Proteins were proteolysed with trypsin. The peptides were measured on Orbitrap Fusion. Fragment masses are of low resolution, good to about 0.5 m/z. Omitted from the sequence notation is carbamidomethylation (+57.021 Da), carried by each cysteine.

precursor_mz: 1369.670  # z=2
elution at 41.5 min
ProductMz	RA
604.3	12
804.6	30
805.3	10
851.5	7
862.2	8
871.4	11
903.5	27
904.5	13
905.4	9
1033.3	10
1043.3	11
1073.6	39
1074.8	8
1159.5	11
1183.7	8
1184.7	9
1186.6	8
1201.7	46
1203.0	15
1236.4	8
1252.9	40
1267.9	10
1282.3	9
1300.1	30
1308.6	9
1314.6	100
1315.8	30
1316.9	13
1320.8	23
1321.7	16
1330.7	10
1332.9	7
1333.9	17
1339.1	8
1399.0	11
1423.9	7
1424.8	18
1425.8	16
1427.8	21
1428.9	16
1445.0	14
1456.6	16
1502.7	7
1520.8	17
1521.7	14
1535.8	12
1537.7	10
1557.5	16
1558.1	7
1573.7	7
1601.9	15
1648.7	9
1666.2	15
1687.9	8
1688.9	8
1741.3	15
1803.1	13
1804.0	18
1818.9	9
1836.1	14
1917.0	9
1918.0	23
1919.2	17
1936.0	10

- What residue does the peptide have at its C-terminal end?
  K, that is, lysine.

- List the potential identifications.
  {"YAVGAFNVNDMEIIQGIVEAAQEEK": "99%"}

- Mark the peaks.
  m/z 1314.6: y12
m/z 1201.7: y11
m/z 1252.9: y23(2+)
m/z 1073.6: y10
m/z 1315.8: y12 M+1
m/z 804.6: b8-18 or y7
m/z 903.5: y8
m/z 1918.0: b18-17
m/z 1427.8: y13
m/z 1424.8: b13
m/z 1919.2: b18-17 M+1
m/z 1520.8: b14-17
m/z 1428.9: y13 M+1
m/z 1425.8: b13 M+1
m/z 1521.7: b14-17 M+1
m/z 904.5: y8 M+1
m/z 604.3: y5
m/z 1537.7: b14
m/z 1818.9: b17-17
m/z 1917.0: y17
m/z 1184.7: y11-17
m/z 1688.9: y15 M+1
m/z 1687.9: y15
m/z 1183.7: y11-18